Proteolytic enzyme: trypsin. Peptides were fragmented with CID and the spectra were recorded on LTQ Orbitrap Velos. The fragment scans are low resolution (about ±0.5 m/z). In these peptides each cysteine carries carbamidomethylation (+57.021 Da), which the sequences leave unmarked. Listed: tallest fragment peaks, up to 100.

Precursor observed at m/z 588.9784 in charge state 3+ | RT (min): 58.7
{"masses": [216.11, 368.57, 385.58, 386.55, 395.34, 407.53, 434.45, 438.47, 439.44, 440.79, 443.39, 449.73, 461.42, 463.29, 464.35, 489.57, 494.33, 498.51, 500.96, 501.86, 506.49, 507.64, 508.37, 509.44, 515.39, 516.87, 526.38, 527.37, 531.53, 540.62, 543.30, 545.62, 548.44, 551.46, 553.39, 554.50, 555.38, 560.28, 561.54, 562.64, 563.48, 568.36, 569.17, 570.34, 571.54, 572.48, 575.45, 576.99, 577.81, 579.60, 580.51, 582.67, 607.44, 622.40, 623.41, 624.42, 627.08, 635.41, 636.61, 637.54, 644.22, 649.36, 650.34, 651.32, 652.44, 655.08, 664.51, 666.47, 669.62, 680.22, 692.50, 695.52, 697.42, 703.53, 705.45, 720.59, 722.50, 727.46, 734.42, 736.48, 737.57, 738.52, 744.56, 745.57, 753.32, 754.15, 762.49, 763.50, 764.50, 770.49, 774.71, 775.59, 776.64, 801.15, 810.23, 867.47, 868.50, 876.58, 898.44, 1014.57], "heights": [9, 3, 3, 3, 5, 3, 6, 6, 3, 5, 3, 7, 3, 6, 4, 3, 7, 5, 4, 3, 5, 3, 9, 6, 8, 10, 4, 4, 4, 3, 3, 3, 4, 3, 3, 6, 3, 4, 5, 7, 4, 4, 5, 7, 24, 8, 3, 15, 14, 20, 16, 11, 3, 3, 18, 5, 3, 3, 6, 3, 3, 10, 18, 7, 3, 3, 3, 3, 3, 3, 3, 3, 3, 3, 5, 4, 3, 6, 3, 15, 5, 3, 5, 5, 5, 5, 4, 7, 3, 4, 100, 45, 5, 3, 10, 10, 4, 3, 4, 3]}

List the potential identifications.
KPVICATQMLESM(ox)IK [secure]

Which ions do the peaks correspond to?
b4 (438.47), y4 (494.33), b9^2+ (515.39), y5 (623.41), y5 13C (624.42), y6 (736.48), y6 13C (737.57), b14^2+ or y14-H2O^2+ (810.23), y7 (867.47), y7 13C (868.50)